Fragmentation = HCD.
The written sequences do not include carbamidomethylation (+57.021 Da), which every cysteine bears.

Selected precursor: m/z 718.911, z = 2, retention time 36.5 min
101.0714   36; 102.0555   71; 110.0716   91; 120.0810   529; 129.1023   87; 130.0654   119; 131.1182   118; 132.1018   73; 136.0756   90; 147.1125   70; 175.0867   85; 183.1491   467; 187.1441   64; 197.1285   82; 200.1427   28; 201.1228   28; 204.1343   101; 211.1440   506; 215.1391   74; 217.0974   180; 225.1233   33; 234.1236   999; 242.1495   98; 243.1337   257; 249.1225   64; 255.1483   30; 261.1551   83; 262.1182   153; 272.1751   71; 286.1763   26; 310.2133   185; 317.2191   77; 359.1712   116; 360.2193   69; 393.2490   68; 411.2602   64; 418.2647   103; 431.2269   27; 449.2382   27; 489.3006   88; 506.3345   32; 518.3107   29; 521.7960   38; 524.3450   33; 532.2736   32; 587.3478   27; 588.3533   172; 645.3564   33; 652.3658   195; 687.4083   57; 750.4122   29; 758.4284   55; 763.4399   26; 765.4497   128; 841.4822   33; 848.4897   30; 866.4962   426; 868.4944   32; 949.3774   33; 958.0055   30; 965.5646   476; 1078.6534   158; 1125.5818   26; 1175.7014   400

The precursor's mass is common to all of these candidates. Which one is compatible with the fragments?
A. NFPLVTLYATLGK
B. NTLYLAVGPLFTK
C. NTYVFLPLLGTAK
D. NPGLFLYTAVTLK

A
The b and y ion matches total 14 for A, 1 for B, 2 for C and 1 for D.

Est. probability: 99%
Assignments: 147.1125 = y1; 204.1343 = y2; 317.2191 = y3; 418.2647 = y4; 489.3006 = y5; 652.3658 = y6; 765.4497 = y7; 866.4962 = y8; 965.5646 = y9; 1078.6534 = y10; 1175.7014 = y11; 588.3533 = y11++; 262.1182 = b2; 359.1712 = b3; 129.1023 = y1-H2O; 848.4897 = y8-H2O; 234.1236 = a2; 183.1491 = internal-PL-CO; 187.1441 = internal-TL-CO; 197.1285 = internal-TL-H2O; 201.1228 = internal-VT; 211.1440 = internal-PL; 215.1391 = internal-TL; 286.1763 = internal-ATL; 310.2133 = internal-PLV; 411.2602 = internal-PLVT; 449.2382 = internal-TLYA; 524.3450 = internal-PLVTL; 687.4083 = internal-PLVTLY; 120.0810 = imm F; 136.0756 = imm Y